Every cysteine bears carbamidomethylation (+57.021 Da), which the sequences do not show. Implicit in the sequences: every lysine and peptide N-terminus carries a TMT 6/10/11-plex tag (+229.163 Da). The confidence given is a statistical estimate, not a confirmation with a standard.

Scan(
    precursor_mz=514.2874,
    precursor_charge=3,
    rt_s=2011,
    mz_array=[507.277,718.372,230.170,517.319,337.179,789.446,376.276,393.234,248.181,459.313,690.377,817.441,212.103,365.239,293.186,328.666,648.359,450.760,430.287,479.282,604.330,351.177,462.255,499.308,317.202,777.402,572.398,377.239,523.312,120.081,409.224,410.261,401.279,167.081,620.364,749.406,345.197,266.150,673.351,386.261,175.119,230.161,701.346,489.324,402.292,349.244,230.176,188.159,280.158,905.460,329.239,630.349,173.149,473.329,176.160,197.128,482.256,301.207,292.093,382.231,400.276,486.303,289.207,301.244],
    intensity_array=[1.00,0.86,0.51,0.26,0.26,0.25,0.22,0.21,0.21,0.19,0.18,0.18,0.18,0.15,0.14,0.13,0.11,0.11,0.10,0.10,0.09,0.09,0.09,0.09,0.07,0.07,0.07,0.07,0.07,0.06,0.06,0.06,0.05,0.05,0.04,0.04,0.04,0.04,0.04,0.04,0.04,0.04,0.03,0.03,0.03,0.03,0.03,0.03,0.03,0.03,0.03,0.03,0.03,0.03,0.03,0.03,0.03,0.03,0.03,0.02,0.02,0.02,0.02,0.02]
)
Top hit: SISMEQLM[Oxidation]K (99%)
Modifications: oxidation on M8
Monoisotopic mass: 1539.8406 Da
Mass error: -0.2 ppm
Share of listed intensity explained: 28%
Backbone bonds with an ion: 8 of 8
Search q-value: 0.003
Organism: Rattus norvegicus
Residues the ladder does not order: none
Fragment ions: 376.276 -> y1; 523.312 -> y2; 317.202 -> b1; 430.287 -> b2; 517.319 -> b3; 648.359 -> b4; 777.402 -> b5; 905.460 -> b6; 459.313 -> y2-CH4SO; 572.398 -> y3-CH4SO; 499.308 -> b3-H2O; 630.349 -> b4-H2O; 289.207 -> a1; 402.292 -> a2; 489.324 -> a3; 620.364 -> a4; 749.406 -> a5; 230.170 -> tag ion

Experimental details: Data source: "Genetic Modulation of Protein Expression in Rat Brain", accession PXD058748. The sample was prepared from Rattus norvegicus. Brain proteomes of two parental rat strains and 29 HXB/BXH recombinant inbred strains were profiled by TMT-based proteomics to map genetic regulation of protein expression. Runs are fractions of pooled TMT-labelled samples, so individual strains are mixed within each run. The peptides result from digestion with trypsin. The instrument in this experiment was Orbitrap Fusion; ions were fragmented by HCD.